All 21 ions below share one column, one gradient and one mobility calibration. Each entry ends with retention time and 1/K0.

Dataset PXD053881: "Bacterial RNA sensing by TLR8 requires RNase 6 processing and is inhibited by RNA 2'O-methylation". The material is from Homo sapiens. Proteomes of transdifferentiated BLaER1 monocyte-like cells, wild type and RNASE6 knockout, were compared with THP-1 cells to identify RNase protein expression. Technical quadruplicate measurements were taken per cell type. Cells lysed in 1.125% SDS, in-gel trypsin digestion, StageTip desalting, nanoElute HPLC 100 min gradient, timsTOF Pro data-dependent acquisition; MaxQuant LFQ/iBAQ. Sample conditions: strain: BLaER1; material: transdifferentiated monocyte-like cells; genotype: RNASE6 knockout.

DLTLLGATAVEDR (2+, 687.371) RT 70.6 min; 1/K0 = 0.994
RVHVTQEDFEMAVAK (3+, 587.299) RT 37.2 min; 1/K0 = 0.862
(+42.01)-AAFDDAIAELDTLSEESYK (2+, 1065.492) RT 90.2 min; 1/K0 = 1.171
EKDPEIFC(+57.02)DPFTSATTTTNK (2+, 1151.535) RT 65.9 min; 1/K0 = 1.270
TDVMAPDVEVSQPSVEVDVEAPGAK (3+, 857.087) RT 62.7 min; 1/K0 = 0.973
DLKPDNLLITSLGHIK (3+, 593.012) RT 74.4 min; 1/K0 = 0.899
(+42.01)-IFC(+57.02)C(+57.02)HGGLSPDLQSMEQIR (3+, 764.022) RT 83.2 min; 1/K0 = 0.875
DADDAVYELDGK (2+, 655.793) RT 39.4 min; 1/K0 = 0.942
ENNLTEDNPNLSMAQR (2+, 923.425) RT 41.3 min; 1/K0 = 1.083
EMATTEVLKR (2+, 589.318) RT 19.5 min; 1/K0 = 0.926
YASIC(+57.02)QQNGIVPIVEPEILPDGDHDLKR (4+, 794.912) RT 74.9 min; 1/K0 = 0.966
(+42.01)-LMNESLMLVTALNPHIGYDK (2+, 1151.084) RT 90.4 min; 1/K0 = 1.379
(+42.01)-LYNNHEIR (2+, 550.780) RT 19.4 min; 1/K0 = 0.890
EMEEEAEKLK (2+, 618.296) RT 15.0 min; 1/K0 = 0.918
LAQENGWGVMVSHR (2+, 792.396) RT 45.8 min; 1/K0 = 1.113
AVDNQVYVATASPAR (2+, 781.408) RT 32.1 min; 1/K0 = 1.015
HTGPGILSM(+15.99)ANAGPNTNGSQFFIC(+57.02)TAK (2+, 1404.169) RT 66.4 min; 1/K0 = 1.484
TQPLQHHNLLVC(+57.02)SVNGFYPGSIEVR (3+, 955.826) RT 70.8 min; 1/K0 = 1.012
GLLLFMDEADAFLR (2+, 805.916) RT 93.9 min; 1/K0 = 1.050
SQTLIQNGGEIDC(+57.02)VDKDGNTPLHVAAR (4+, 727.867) RT 53.9 min; 1/K0 = 0.970
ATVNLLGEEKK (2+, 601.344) RT 22.4 min; 1/K0 = 0.939